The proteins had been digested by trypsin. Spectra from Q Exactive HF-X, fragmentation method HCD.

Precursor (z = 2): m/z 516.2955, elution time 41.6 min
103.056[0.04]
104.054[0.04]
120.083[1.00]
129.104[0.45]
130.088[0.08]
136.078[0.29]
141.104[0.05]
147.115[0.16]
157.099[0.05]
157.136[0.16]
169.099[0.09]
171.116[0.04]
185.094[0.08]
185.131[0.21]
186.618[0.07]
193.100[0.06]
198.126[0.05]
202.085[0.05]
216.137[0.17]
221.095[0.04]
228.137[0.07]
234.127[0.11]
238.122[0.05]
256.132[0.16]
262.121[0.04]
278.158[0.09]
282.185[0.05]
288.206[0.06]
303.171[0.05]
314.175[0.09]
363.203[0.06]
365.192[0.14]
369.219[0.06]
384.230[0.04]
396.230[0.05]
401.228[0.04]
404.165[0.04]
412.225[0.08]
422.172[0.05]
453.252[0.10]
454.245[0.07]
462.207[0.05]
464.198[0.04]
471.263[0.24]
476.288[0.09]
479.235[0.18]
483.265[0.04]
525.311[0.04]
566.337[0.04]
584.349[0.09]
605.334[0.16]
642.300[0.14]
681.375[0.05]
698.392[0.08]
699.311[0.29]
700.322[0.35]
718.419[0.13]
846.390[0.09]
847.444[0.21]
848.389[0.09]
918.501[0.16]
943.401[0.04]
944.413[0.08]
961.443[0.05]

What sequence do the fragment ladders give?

The precursor ion (m/z 516.2955, charge 2+) has a neutral mass of 1030.576 Da.

y series, read from the C-terminus, beginning at water plus a proton (19.018):
y ion 363.203: +344.185 = an unresolved gap
y ion 476.288: +113.085 = L/I
y ion 605.334: +129.046 = E
y ion 718.419: +113.085 = L/I
y ion 918.501: +200.082 = a gap that could be A + E
Remainder from the last y ion to MH+: 113.08 = L/I

b ladder from the N-terminus, baseline proton = 1.007:
b2 185.131: +184.124 = a gap that could be A + L/I
b3 314.175: +129.044 = E

Joining the ladders at b 185.131 and y 918.501: 71.04 = A

These steps get as far as LAELEL<344.185>, leaving the gaps open. Each L may be isoleucine.

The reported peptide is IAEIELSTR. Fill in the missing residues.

STR weighs 344.181, for the gap of 344.185.
Peptide mass: 1030.566 Da (calculated).

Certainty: 99%
Peak annotations: 363.203 (y3 +STR) | 476.288 (y4 +L) | 605.334 (y5 +E) | 303.171 (y5(2+)) | 718.419 (y6 +I) | 918.501 (y8 +AE) | 185.131 (b2 +IA) | 314.175 (b3 +E) | 157.136 (a2)
Probable co-eluting peptide: SKSPALNFGYNSMK (3+), giving 147.115 (y1) | 216.137 (b2) | 278.158 (y2) | 365.192 (y3) | 471.263 (b5) | 479.235 (y4) | 584.349 (b6) | 642.300 (y5) | 698.392 (b7) | 846.390 (y7)